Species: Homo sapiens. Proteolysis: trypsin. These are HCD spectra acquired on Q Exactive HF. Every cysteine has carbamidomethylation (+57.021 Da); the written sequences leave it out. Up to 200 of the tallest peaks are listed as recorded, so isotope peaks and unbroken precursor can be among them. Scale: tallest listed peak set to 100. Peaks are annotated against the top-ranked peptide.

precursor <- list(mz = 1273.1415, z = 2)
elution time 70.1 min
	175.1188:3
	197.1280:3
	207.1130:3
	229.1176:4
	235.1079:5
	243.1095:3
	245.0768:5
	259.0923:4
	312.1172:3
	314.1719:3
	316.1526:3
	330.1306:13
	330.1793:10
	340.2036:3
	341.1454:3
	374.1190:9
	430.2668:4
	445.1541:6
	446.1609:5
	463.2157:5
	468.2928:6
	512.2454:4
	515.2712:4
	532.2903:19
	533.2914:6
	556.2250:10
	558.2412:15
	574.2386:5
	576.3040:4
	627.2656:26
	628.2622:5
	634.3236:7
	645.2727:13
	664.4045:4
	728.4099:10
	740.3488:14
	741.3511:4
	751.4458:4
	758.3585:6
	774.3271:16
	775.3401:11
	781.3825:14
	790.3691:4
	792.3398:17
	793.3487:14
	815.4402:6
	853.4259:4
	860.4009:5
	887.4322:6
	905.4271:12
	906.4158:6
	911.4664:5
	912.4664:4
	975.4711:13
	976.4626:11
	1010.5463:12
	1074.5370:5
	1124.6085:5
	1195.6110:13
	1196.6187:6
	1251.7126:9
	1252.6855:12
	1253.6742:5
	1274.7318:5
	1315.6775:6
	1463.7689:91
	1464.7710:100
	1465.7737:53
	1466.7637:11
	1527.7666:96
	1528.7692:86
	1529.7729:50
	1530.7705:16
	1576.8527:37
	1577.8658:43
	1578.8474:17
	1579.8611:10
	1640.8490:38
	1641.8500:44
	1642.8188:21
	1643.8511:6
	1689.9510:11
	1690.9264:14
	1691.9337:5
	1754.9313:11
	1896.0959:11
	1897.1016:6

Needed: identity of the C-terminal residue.
Arginine [R].

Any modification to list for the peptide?
Yes. On the peptide: oxidation on M20.

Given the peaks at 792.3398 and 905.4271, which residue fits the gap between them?
The residue matching the gap of 113.0873 is leucine or isoleucine (L/I), residue mass 113.0841.

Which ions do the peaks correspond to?
y1+ +R: 175.1188
y4+ +PM[+15.9949]L: 532.2903
y6+ +PV: 728.4099
y7+ +S: 815.4402
y8+ +C: 975.4711
y9+ +V: 1074.5370
y11+ +QI: 1315.6775
y13+ +PD: 1527.7666
y14+ +L: 1640.8490
b2+ +FS: 235.1079
b4+ +LD: 463.2157
b7+ +EEA: 792.3398
b8+ +I: 905.4271
y4-CH4SO+: 468.2928
y4-NH3+: 515.2712
y7-CH4SO+: 751.4458
y9-CH4SO+: 1010.5463
y13-CH4SO+: 1463.7689
y14-CH4SO+: 1576.8527
b3-H2O+: 330.1793
b7-H2O+: 774.3271
a2+: 207.1130
internal EEA-H2O: 312.1172
internal EAI: 314.1719
internal SLD: 316.1526
internal EEA: 330.1306
internal PDQ: 341.1454
internal DEE: 374.1190
internal DEEA: 445.1541
y4+ M+1: 533.2914
b7+ M+1: 793.3487
y13-CH4SO+ M+1: 1464.7710
y13-CH4SO+ M+2: 1465.7737
y13+ M+1: 1528.7692
y13+ M+2: 1529.7729
y13+ M+3: 1530.7705
y14-CH4SO+ M+1: 1577.8658
y14+ M+1: 1641.8500

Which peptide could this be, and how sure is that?
FSLDEEAILPDQIVCSPVPM[+15.9949]LR
Match probability: 99%

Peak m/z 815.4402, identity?
The ion y7+ accounts for m/z 815.4402: the last 7 residues (SPVPMLR), charge 1+.